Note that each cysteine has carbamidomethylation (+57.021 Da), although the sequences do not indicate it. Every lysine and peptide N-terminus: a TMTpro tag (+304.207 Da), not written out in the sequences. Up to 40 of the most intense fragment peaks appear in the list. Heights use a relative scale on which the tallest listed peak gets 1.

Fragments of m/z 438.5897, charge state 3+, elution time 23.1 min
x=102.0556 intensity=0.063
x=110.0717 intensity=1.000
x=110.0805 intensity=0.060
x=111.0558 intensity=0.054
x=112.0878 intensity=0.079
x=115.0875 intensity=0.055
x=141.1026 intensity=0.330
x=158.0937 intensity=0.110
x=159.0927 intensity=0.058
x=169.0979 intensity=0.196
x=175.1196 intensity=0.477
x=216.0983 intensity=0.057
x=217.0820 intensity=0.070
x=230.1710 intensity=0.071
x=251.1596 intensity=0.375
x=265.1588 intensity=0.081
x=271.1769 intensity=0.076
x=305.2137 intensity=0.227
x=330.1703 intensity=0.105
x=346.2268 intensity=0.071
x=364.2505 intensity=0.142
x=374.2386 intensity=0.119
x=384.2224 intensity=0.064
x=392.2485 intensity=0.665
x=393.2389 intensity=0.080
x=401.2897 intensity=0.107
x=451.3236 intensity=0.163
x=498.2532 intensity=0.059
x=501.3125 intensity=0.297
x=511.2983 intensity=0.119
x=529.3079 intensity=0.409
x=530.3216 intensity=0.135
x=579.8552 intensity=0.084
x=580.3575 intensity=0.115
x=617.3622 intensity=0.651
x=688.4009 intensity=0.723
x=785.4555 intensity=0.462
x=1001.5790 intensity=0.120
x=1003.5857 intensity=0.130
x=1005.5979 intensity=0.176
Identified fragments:
102.0556: immonium E
110.0717: immonium H
112.0878: immonium R-17
141.1026: int(PA-28)
158.0937: y_1-17
169.0979: int(PA)
175.1196: y_1
217.0820: int(SE)
265.1588: b_2^2
271.1769: y_2-17
305.2137: tag ion
330.1703: int(SEL)
364.2505: a_1
384.2224: y_7-18^2
392.2485: b_1
401.2897: y_3
501.3125: a_2
511.2983: b_2-18
529.3079: b_2
617.3622: y_5
688.4009: y_6
785.4555: y_7
Assignment: SHPASELLR - almost certain, 99%
PTMs: only the fixed ones | Precursor mass error: +3.7 ppm | Matched intensity: 77% | Backbone bonds with an ion: 6 of 8 | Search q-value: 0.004 | From protein: Microtubule-associated protein tau (Mapt, P10637) | Organism: Mus musculus | Order not fixed by the main ion series: S5-E6

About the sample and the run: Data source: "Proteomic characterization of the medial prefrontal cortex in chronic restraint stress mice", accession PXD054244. In terms of species, the sample is from Mus musculus. Sample details: material: medial prefrontal cortex. Proteins were cut into peptides with trypsin. Spectra from Orbitrap Fusion Lumos.